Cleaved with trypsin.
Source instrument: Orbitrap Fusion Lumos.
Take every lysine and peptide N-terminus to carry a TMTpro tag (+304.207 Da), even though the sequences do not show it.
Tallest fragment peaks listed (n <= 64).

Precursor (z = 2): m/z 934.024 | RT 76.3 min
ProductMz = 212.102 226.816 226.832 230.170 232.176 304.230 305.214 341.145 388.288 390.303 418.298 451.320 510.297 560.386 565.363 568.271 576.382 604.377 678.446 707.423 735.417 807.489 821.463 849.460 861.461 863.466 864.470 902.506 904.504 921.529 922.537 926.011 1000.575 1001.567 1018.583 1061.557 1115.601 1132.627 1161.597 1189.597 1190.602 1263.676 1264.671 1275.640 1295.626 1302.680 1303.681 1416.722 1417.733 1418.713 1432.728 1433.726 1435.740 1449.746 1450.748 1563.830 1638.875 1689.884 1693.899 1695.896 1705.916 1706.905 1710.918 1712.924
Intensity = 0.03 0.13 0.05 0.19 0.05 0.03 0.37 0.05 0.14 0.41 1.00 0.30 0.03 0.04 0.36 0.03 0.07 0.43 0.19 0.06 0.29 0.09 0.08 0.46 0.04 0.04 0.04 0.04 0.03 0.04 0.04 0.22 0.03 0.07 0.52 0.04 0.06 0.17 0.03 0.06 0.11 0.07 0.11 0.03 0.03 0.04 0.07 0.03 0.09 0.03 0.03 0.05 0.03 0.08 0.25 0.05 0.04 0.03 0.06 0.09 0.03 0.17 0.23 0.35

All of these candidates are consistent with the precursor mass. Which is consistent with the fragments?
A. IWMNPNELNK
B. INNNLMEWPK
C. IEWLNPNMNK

The answer is A. For the b and y ions, the match counts are 16 for A, 4 for B and 6 for C.

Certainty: 99%
Interpreted peaks: 212.102 (internal NP) | 305.214 (tag ion) | 341.145 (internal PNE) | 390.303 (a1) | 418.298 (b1) | 451.320 (y1) | 565.363 (y2) | 568.271 (internal PNELN) | 576.382 (a2) | 604.377 (b2) | 678.446 (y3) | 707.423 (a3) | 735.417 (b3) | 807.489 (y4) | 821.463 (a4) | 849.460 (b4) | 904.504 (y5-NH3) | 921.529 (y5) | 922.537 (y5 isotope) | 1000.575 (y6-H2O) | 1018.583 (y6) | 1115.601 (y7-NH3) | 1132.627 (y7) | 1161.597 (a7) | 1189.597 (b7) | 1263.676 (y8) | 1302.680 (b8) | 1416.722 (b9) | 1432.728 (y9-NH3) | 1433.726 (y9-NH3 isotope) | 1449.746 (y9)